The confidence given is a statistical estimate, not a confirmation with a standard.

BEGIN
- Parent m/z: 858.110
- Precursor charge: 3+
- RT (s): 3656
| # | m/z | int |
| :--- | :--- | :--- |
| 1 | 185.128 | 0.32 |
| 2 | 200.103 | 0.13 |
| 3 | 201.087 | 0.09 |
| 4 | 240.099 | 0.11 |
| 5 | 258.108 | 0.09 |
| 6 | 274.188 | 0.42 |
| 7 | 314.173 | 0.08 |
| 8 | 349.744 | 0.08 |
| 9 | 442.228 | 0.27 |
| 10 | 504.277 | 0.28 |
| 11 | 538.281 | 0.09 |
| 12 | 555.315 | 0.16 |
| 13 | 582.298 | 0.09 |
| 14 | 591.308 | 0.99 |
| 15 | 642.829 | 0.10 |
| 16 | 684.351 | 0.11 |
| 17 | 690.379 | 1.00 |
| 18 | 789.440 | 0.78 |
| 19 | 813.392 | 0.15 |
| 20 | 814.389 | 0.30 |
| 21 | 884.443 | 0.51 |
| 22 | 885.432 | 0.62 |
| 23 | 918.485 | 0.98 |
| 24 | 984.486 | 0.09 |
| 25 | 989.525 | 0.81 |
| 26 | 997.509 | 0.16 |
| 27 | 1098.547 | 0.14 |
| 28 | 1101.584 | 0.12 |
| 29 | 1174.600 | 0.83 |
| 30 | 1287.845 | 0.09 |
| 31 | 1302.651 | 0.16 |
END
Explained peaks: 274.188 y2, 504.277 y4, 591.308 y5, 690.379 y6, 789.440 y7, 918.485 y8, 989.525 y9, 1174.600 y11, 1302.651 y12, 185.128 b2, 314.173 b3, 442.228 b4, 555.315 b5, 684.351 b6, 813.392 b7, 884.443 b8, 997.509 b9, 1098.547 b10, 642.829 y12-H2O++, 538.281 b5-NH3, 200.103 internal AQ, 201.087 internal EA, 240.099 internal EQ-H2O, 258.108 internal EQ
Best match: AIEQLEEALTTAQGQAEVVSTEVR
Match probability: 0.99
Theoretical neutral mass: 2571.3028 Da
Intensity explained: 86%
Cleavages seen: 18 of 23
Source protein: Membrane spanning protein (RAM_02195, A0A9R0NQV5)
Protein positions: 117-140
Taxon: Amycolatopsis mediterranei
Order taken from the database: A1-I2, T11-A12, G14-Q15, T21-E22, V23-R24

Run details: Sample origin: Amycolatopsis mediterranei S699. Sample conditions: material: cells. Protease for the digest: trypsin. For these measurements the instrument was Q Exactive.